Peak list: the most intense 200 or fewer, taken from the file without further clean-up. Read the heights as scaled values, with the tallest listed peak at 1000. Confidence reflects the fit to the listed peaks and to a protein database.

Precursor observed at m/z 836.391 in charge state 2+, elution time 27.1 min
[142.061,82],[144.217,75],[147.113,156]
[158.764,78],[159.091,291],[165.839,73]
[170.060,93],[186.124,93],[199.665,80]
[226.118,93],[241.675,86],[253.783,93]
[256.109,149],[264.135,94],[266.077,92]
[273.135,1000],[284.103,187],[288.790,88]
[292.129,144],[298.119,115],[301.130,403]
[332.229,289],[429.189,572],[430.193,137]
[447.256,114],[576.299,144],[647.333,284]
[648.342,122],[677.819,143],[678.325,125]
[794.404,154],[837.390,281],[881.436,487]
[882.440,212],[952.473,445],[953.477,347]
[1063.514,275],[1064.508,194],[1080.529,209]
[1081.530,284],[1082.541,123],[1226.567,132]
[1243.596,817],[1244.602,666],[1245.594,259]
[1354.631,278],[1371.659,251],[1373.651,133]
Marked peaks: 273.135 a2, 1243.596 y11, 1244.602 y11 13C, 429.189 b3, 881.436 y8, 952.473 y9, 301.130 b2, 953.477 y9 13C, 159.091 imm W, 332.229 y3, 647.333 y6, 1354.631 y12-NH3, 1063.514 y10-NH3, 1371.659 y12, 882.440 y8 13C, 1080.529 y10, 1064.508 y10-NH3 13C, 284.103 b2-NH3, 147.113 y1, 794.404 y7, 292.129 internal QY, 576.299 y5, 677.819 y12-NH3 2+, 430.193 internal EDGK, 1226.567 y11-NH3, 678.325 y12-NH3 2+ 13C, 648.342 y6 13C, 447.256 y4, 264.135 internal QY-CO, 186.124 internal GK
Top candidate: NWQYQASFAEDGKK - confident
Modified residues: none; Formula: C75H106N20O24; Calculated mass: 1670.7689 Da; Backbone bonds with an ion: 11 of 13; From protein: YD repeat protein (Fjoh_0606, A5FMC0); Residues: 353-366

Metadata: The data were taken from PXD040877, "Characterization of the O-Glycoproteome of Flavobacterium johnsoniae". The sample originates from Flavobacterium johnsoniae UW101. Conditions of this sample: strain: UW101; extract: SDS-PAGE gel bands, trypsin digest. Digestion enzyme: trypsin. MS used: Orbitrap Fusion Lumos.